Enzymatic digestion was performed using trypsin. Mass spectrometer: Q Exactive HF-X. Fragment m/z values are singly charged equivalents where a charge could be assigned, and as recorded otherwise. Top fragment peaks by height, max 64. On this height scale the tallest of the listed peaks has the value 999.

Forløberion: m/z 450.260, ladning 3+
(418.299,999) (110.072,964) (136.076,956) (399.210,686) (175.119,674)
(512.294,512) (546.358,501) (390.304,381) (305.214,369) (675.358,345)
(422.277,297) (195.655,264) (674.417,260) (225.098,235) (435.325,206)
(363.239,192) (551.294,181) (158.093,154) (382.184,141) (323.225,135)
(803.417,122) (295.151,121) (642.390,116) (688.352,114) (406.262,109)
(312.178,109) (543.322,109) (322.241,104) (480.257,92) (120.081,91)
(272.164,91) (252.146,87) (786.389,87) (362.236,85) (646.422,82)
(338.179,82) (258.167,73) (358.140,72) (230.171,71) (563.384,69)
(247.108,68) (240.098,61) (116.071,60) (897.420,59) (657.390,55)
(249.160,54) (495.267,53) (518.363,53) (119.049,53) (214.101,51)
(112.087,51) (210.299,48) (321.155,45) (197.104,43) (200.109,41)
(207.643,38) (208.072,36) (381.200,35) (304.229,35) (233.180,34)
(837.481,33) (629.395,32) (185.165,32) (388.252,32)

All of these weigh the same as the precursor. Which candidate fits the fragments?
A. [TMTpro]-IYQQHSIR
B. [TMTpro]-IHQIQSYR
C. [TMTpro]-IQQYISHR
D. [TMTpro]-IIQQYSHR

Answer: C ([TMTpro]-IQQYISHR). The b and y ion matches total 4 for A, 3 for B, 12 for C and 5 for D.

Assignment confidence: 0.99
Labelled peaks: H immonium = 110.072, R-NH3 immonium = 112.087, Y immonium = 136.076, y1-NH3 = 158.093, y1 = 175.119, internal-SH-CO = 197.104, y3²⁺ = 200.109, internal-SH = 225.098, y2-NH3 = 295.151, tag ion = 305.214, y2 = 312.178, y5²⁺ = 338.179, y3-H2O = 381.200, y3-NH3 = 382.184, a1 = 390.304, y3 = 399.210, b1 = 418.299, y4-NH3 = 495.267, y4 = 512.294, a2 = 518.363, b2 = 546.358, a3 = 646.422, b3-NH3 = 657.390, b3 = 674.417, y5 = 675.358, y6-NH3 = 786.389, y6 = 803.417, b4 = 837.481